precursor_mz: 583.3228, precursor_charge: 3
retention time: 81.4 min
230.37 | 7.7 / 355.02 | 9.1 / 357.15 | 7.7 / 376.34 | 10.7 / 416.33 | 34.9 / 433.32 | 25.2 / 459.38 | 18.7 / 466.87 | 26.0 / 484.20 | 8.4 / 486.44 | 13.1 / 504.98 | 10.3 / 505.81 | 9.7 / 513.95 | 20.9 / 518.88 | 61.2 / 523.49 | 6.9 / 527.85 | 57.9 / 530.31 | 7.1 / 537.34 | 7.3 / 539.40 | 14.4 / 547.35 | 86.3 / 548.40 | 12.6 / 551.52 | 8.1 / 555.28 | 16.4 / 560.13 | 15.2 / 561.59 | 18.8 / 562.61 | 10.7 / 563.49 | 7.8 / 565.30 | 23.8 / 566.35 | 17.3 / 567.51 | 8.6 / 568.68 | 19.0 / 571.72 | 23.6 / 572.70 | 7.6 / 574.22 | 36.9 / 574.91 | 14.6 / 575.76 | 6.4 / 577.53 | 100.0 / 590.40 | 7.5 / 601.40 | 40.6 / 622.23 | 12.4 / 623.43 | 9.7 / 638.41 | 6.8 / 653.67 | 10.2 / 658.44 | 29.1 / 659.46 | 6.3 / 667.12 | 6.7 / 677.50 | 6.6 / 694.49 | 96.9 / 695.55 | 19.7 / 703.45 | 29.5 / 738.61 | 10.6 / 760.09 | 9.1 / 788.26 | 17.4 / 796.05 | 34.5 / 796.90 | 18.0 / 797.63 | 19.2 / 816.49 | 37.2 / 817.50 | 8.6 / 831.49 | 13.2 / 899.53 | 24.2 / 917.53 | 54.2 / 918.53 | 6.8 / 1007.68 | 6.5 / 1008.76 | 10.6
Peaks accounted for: 376.34 [y1 +K[TMT6plex]], 433.32 [y2 +G], 547.35 [y3 +N], 694.49 [y4 +F], 831.49 [y5 +H], 416.33 [y5++], 466.87 [y6++ +T], 523.49 [y7++ +I], 590.40 [b3 +[TMT6plex]-C[Carbamidomethyl]EA], 703.45 [b4 +I], 816.49 [b5 +I], 917.53 [b6 +T], 459.38 [b6++], 527.85 [b7++ +H], 601.40 [b8++ +F], 658.44 [b9++ +N], 530.31 [y3-NH3], 677.50 [y4-NH3], 899.53 [b6-H2O], 518.88 [b7-H2O++], 577.53 [prec-H2O+++], 548.40 [y3 iso1], 695.55 [y4 iso1], 817.50 [b5 iso1], 918.53 [b6 iso1]
Putative IDs:
- [TMT6plex]-C[Carbamidomethyl]EAIITHFNGK[TMT6plex] (prob. 0.99)
Mods: a TMT 6/10/11-plex tag on the N-terminus, carbamidomethylation on C1 and a TMT 6/10/11-plex tag on K11 | Chemical formula: C72[13C]8H128N18[15N]2O21S | Monoisotopic mass: 1746.9493 Da | Mass error: -1.5 ppm | Bond coverage: 8 of 10 | Protein: RNA-binding motif, single-stranded-interacting protein 2 (RBMS2, Q15434) | Protein's organism: Homo sapiens | Observed mass: 1746.947 Da | Order taken from the database: C1-A3

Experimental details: Sample: Homo sapiens. Proteolytic enzyme: trypsin. The instrument in this experiment was Orbitrap Fusion Lumos; ions were fragmented by CID. Expect fragment mass errors of up to 0.5 m/z.